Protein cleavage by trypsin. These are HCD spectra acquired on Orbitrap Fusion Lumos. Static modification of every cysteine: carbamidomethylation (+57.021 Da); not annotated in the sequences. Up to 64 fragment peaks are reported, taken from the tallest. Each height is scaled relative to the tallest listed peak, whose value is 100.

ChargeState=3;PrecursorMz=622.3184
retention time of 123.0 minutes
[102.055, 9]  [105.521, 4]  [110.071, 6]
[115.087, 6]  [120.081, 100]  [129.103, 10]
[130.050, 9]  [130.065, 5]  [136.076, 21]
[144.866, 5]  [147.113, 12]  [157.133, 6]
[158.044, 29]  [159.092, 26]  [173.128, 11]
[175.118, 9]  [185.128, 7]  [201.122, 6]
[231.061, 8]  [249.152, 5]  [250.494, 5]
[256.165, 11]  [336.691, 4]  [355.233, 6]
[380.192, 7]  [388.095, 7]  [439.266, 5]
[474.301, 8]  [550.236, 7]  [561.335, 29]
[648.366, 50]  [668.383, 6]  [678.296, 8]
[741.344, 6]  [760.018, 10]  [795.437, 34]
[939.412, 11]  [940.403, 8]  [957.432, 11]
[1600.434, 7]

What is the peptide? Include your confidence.
1. LEHVDFESLFSSLSVR, almost certain, 99%

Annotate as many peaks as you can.
102.055: immonium E
110.071: immonium H
120.081: immonium F
173.128: internal SL-CO
175.118: y1+
201.122: internal SL
380.192: b3+
474.301: y4+
561.335: y5+
648.366: y6+
795.437: y7+
939.412: b8-H2O+
957.432: b8+

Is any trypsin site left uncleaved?
No site was missed.

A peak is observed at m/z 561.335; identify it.
m/z 561.335 is labelled y5+, which refers to the last 5 residues (SLSVR), charge 1+.

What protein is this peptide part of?
DENN domain-containing protein 2A (Dennd2a, Q8C4S8), residues 731 to 746.

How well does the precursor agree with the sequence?
The mass error is -1.8 ppm, as the calculated m/z is 622.3195.